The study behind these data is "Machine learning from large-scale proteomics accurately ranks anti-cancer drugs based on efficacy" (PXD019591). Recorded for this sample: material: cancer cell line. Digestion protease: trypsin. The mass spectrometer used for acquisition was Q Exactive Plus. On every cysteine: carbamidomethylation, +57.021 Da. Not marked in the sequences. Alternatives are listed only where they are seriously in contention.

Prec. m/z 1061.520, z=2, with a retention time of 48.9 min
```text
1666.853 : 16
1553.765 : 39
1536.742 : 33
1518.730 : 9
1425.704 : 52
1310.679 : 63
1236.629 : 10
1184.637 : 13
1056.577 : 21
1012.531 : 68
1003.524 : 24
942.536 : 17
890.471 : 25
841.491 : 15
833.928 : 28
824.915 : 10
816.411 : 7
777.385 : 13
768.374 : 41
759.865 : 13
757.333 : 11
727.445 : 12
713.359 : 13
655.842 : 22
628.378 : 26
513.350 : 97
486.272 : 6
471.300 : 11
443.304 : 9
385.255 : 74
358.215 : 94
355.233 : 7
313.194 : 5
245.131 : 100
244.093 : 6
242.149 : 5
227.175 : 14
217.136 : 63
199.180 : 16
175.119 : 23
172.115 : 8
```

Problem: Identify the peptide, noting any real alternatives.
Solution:
- MILIQDGS[Phospho]QNTNVDKPLR [0.99]

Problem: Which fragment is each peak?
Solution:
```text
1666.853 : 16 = y15-H3PO4+
1553.765 : 39 = y14-H3PO4+
1536.742 : 33 = ?
1518.730 : 9 = ?
1425.704 : 52 = y13-H3PO4+
1310.679 : 63 = y12-H3PO4+
1236.629 : 10 = ?
1184.637 : 13 = y10+
1056.577 : 21 = y9+
1012.531 : 68 = precursor-H3PO4++
1003.524 : 24 = ?
942.536 : 17 = y8+
890.471 : 25 = y16-H3PO4++
841.491 : 15 = y7+
833.928 : 28 = y15-H3PO4++
824.915 : 10 = ?
816.411 : 7 = ?
777.385 : 13 = y14-H3PO4++
768.374 : 41 = ?
759.865 : 13 = ?
757.333 : 11 = ?
727.445 : 12 = y6+
713.359 : 13 = y13-H3PO4++
655.842 : 22 = y12-H3PO4++
628.378 : 26 = y5+
513.350 : 97 = y4+
486.272 : 6 = ?
471.300 : 11 = b4+
443.304 : 9 = a4+
385.255 : 74 = y3+
358.215 : 94 = b3+
355.233 : 7 = internal LIQ
313.194 : 5 = ?
245.131 : 100 = b2+
244.093 : 6 = internal QD
242.149 : 5 = internal IQ
227.175 : 14 = internal IL
217.136 : 63 = a2+
199.180 : 16 = internal IL-CO
175.119 : 23 = y1+
172.115 : 8 = ?
```

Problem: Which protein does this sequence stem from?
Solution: Far upstream element-binding protein 2 (KHSRP, Q92945), residues 267 to 284.

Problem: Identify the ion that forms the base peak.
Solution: It is b2+ at m/z 245.131: the first 2 residues (MI), charge 1+.

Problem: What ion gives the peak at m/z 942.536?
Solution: The ion y8+ accounts for m/z 942.536: the last 8 residues (TNVDKPLR), charge 1+.

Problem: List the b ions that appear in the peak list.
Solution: b2, b3 and b4.